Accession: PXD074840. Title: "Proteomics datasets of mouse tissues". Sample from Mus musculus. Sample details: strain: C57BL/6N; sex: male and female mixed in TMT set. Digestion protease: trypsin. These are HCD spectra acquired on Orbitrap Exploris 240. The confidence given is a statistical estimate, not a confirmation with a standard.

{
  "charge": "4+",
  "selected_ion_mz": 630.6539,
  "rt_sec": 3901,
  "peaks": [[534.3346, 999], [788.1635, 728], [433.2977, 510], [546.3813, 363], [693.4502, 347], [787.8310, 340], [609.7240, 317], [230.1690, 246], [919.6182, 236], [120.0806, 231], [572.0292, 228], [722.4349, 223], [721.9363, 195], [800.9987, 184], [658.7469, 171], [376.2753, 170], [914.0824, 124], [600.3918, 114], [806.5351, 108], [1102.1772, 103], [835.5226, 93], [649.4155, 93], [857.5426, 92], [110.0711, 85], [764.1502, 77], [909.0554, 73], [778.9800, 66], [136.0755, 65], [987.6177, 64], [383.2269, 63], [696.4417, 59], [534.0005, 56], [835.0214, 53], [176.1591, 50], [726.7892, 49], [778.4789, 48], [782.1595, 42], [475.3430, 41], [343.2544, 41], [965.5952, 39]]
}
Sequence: (+229.16)-LAEK(+229.16)EK(+229.16)VDLLFLGK(+229.16) [99%]
Elemental formula: C107[13C]16H207N21[15N]4O29 | Calculated monoisotopic mass: 2518.5910 Da | Mass error: -1.8 ppm | Matched intensity: 62% | Bond coverage: 7 of 13 | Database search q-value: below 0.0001 | Residues the ladder does not order: A2-D8
Assignments: b8+++ at 534.3346, y2+ at 433.2977, y3+ at 546.3813, y4+ at 693.4502, b10+++ at 609.7240, intact tag at 230.1690, y6+ at 919.6182, imm. F at 120.0806, b9+++ at 572.0292, b8++ at 800.9987, b11+++ at 658.7469, y1+ at 376.2753, b10++ at 914.0824, y5+ at 806.5351, b9++ at 857.5426, b11++ at 987.6177, b12+++ at 696.4417, b1+ at 343.2544